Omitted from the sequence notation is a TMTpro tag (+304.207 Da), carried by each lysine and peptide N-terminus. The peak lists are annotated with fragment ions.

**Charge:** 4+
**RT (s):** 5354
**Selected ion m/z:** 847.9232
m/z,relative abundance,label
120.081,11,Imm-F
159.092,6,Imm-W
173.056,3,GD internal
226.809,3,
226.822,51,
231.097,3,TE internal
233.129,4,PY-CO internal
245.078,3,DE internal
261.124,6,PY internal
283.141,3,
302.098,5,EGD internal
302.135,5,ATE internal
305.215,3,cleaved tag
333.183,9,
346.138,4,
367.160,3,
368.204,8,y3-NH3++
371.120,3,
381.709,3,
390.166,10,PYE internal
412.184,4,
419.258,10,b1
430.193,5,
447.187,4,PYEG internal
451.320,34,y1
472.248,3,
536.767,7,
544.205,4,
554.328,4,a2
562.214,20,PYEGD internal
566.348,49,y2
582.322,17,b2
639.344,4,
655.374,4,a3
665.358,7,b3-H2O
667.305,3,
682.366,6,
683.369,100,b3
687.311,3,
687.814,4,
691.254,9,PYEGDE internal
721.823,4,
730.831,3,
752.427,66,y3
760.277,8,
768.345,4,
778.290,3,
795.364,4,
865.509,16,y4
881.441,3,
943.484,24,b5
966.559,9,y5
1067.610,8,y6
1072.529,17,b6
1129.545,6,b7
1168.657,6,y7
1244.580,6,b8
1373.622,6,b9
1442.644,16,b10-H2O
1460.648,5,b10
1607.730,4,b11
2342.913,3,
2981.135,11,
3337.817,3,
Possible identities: {"NYTPYEGDESFLAGATEATTTLWDK": "confident, 99%"}
Molecular formula: C140[13C]14H228N30[15N]4O51 | Calculated mass: 3387.6644 Da | Matched intensity: 75% | Bonds covered: 17 of 24 | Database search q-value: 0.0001 | Residues whose order the peaks leave open: P4-Y5, L12-A18

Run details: Protease used: trypsin. The peptides were measured on Orbitrap Fusion Lumos.